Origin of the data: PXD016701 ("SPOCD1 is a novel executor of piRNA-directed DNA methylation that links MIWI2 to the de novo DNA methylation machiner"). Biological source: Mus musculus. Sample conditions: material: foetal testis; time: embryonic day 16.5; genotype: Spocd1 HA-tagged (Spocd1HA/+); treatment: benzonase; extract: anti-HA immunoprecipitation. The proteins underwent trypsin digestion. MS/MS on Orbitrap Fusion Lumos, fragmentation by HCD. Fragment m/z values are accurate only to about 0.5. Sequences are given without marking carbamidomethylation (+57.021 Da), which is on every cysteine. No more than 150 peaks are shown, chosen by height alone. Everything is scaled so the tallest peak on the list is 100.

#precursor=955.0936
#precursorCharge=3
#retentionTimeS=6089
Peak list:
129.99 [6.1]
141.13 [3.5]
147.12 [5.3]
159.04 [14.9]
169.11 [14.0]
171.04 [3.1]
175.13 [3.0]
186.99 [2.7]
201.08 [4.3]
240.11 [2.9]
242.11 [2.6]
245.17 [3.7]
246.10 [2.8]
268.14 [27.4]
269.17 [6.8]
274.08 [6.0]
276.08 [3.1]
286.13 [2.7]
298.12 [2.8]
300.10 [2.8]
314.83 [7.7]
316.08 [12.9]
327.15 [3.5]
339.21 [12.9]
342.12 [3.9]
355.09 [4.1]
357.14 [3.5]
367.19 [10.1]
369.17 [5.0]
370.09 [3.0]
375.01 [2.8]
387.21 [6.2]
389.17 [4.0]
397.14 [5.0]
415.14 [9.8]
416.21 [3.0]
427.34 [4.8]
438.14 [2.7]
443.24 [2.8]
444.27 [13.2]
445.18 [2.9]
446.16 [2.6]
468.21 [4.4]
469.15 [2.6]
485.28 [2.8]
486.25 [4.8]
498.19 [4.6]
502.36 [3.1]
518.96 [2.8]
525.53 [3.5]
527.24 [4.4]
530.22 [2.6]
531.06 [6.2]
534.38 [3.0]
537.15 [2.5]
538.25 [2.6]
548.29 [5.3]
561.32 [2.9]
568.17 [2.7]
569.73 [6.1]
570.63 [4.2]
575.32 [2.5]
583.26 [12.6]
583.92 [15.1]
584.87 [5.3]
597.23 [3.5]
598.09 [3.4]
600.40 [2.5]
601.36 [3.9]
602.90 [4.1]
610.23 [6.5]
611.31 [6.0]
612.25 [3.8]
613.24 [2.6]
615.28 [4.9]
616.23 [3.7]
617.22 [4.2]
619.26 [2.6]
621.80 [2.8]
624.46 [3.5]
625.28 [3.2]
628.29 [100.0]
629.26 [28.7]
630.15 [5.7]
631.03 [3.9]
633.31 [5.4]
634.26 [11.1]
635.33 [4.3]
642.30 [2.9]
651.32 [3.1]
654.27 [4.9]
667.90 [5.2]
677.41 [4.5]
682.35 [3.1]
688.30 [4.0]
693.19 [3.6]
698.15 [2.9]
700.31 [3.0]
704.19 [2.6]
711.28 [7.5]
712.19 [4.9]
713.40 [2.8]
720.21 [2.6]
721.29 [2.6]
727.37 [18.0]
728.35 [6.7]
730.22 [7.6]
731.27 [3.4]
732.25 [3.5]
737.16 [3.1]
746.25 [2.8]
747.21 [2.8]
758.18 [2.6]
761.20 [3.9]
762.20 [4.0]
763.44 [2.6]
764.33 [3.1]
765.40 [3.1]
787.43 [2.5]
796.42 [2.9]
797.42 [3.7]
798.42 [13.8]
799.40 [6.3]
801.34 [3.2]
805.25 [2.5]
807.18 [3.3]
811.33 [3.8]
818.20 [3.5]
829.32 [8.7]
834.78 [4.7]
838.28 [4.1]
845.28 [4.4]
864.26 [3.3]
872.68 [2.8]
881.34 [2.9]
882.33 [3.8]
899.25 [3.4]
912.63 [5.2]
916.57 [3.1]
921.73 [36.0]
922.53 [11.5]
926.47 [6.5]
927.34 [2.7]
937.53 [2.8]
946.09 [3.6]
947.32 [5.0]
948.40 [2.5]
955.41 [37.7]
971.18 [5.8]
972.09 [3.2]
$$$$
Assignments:
175.13 y1 +R
444.27 y4 +PAT
628.29 y6 +PS
727.37 y7 +V
798.42 y8 +A
926.47 y9 +Q
316.08 b3 +EDA
415.14 b4 +V
486.25 b5 +A
615.28 b6 +E
730.22 b7 +D
829.32 b8 +V
416.21 b4 iso1
445.18 y4 iso1
629.26 y6 iso1
728.35 y7 iso1
731.27 b7 iso1
799.40 y8 iso1
927.34 y9 iso1
Candidate sequences:
#1 EDAVAEDVCIDLTCDSGSQAVPSPATR | very high, 99%
Mods: only the fixed ones
Calculated mass: 2862.2648 Da
Precursor error: -2.0 ppm
Measured neutral mass: 2862.259 Da